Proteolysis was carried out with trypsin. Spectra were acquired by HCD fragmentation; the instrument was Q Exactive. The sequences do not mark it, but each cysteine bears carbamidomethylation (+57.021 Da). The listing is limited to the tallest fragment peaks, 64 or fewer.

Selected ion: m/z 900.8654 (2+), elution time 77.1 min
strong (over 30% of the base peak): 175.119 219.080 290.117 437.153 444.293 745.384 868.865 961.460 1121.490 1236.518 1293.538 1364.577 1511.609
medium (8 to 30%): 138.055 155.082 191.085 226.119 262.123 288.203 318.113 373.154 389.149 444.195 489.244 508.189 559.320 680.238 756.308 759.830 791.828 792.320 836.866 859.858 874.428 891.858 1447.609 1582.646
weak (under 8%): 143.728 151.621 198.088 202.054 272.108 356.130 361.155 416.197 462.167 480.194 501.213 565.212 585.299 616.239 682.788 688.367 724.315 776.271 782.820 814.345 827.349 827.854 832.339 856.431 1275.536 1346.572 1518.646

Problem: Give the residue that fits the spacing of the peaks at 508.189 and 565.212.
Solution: The step is 57.023; glycine (G) has residue mass 57.021 and matches it.

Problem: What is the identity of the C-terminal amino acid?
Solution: R (arginine).

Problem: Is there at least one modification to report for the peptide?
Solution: Reportable modification: yes; oxidation on M1 and oxidation on M4.

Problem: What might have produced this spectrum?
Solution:
1. M[+15.9949]AAM[+15.9949]AGDCSEGEDGVIR (prob. 0.99)

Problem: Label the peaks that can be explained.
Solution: 175.119 y1; 288.203 y2; 444.293 y4; 559.320 y5; 688.367 y6; 745.384 y7; 874.428 y8; 961.460 y9; 1121.490 y10; 1236.518 y11; 1293.538 y12; 1364.577 y13; 682.788 y13++; 1511.609 y14; 756.308 y14++; 1582.646 y15; 791.828 y15++; 827.349 y16++; 219.080 b2; 290.117 b3; 437.153 b4; 508.189 b5; 565.212 b6; 680.238 b7; 1275.536 y12-H2O; 1346.572 y13-H2O; 1447.609 y14-CH4SO; 724.315 y14-CH4SO++; 1518.646 y15-CH4SO; 759.830 y15-CH4SO++; 782.820 y15-H2O++; 155.082 b2-CH4SO; 226.119 b3-CH4SO; 272.108 b3-H2O; 373.154 b4-CH4SO; 501.213 b6-CH4SO; 616.239 b7-CH4SO; 776.271 b8-CH4SO; 191.085 a2; 262.123 a3; 480.194 a5; 868.865 prec-CH4SO++; 891.858 prec-H2O++; 361.155 AAM[+15.9949]A internal; 827.854 y16++ iso1